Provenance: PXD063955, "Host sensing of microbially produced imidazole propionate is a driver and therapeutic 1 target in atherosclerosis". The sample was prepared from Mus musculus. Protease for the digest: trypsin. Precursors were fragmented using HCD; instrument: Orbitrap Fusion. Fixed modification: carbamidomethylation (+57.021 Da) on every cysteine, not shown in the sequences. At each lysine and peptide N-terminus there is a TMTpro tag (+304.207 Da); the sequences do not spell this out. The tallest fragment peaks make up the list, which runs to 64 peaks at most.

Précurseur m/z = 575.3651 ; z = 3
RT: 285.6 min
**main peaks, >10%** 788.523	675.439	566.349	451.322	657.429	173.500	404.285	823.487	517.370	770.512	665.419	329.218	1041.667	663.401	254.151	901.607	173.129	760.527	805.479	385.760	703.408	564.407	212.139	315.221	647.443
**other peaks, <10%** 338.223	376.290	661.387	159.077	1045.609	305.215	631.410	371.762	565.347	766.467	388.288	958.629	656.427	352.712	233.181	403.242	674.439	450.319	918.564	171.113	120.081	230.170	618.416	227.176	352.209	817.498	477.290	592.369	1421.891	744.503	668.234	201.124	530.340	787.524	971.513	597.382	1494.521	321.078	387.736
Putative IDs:
- VIGTLLGTVDK (very strong)
Modifications: only the fixed ones | Molecular formula: C66[13C]14H140N14[15N]4O22 | Calculated monoisotopic mass: 1723.0741 Da | Explained intensity: 69% | Bond coverage: 9 of 10 | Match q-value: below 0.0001 | Taxon: Mus musculus | Residues whose order the peaks leave open: G3-T4
Marked peaks: {"b5": 788.523, "b4": 675.439, "y2": 566.349, "y1": 451.322, "b4-H2O": 657.429, "b1": 404.285, "y5": 823.487, "b2": 517.370, "b5-H2O": 770.512, "y3": 665.419, "b8-H2O": 1041.667, "b6": 901.607, "TV-CO internal": 173.129, "a5": 760.527, "y5-H2O": 805.479, "a4": 647.443, "a1": 376.290, "GT internal": 159.077, "intact tag": 305.215, "y4": 766.467, "b7": 958.629, "y5-H2O 2+": 403.242, "y6-H2O": 918.564, "IG internal": 171.113, "LL internal": 227.176, "TV internal": 201.124}